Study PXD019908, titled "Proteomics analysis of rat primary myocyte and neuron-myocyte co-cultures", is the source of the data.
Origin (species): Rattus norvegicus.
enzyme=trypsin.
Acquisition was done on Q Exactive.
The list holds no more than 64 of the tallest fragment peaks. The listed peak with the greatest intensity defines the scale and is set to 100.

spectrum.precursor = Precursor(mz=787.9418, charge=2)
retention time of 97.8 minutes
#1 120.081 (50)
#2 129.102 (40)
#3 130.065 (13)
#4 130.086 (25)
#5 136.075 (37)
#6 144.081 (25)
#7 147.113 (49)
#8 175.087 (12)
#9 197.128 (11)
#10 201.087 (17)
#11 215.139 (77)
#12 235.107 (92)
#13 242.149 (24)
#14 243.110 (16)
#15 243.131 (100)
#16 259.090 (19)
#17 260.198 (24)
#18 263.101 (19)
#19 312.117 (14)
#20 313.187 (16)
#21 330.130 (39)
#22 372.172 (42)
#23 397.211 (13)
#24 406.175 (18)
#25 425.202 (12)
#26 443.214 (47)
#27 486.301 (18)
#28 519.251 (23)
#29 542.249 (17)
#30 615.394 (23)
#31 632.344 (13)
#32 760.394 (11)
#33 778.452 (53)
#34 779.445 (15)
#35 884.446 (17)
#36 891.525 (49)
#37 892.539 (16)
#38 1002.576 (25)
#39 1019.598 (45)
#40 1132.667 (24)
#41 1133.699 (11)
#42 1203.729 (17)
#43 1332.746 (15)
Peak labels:
- 147.113: y1 +K
- 260.198: y2 +I
- 615.394: y5 +NQI
- 778.452: y6 +Y
- 891.525: y7 +L
- 1019.598: y8 +Q
- 1132.667: y9 +L
- 1203.729: y10 +A
- 1332.746: y11 +E
- 243.131: b2 +IE
- 372.172: b3 +E
- 443.214: b4 +A
- 129.102: y1-18
- 130.086: y1-17
- 1002.576: y8-17
- 425.202: b4-18
- 215.139: a2
- 779.445: precursor-17^2
- 201.087: internal EA
- 242.149: internal LQ
- 243.110: internal NQ
- 259.090: internal EE
- 312.117: internal EEA-18
- 313.187: internal ALQ
- 330.130: internal EEA
- 406.175: internal YNQ
- 136.075: imm. Y
Shortlist: {"IEEALQLYNQIIK": 0.99}
PTMs: none
Calculated mass: 1573.8716 Da
Bonds covered: 9 of 12
Order taken from the database: I1-E2, N9-I11